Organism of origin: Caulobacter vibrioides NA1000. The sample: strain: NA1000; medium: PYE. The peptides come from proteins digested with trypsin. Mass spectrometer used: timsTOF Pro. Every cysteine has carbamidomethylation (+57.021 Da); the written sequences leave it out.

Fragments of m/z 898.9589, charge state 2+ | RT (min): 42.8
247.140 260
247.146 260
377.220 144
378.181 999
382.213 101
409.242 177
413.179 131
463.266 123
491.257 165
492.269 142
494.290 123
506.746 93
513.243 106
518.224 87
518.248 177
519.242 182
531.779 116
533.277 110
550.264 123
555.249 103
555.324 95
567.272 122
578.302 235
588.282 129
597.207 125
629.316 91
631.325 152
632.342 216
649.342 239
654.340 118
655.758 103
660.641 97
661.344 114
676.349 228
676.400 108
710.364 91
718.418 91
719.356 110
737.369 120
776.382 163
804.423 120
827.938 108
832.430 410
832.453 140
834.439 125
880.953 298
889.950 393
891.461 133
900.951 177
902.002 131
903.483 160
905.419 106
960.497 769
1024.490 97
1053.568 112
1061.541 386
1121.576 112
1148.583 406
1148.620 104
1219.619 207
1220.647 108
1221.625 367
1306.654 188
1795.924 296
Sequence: VFMISASTGAGVEDLTAK (prob. 0.99)
Modified residues: none
Elemental formula: C78H129N19O27S
Theoretical neutral mass: 1795.9026 Da
Precursor error: +0.4 ppm
Bonds covered: 10 of 17
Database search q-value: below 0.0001
Identified fragments:
378.181,b3
960.497,y10
832.430,y8
1148.583,y12
889.950,p-18(2+)
1061.541,y11
247.146,b2
649.342,b6
578.302,b5
676.349,y6
1219.619,y13
1306.654,y14
903.483,y9
631.325,b6-18
1121.576,b12
710.364,y15(2+)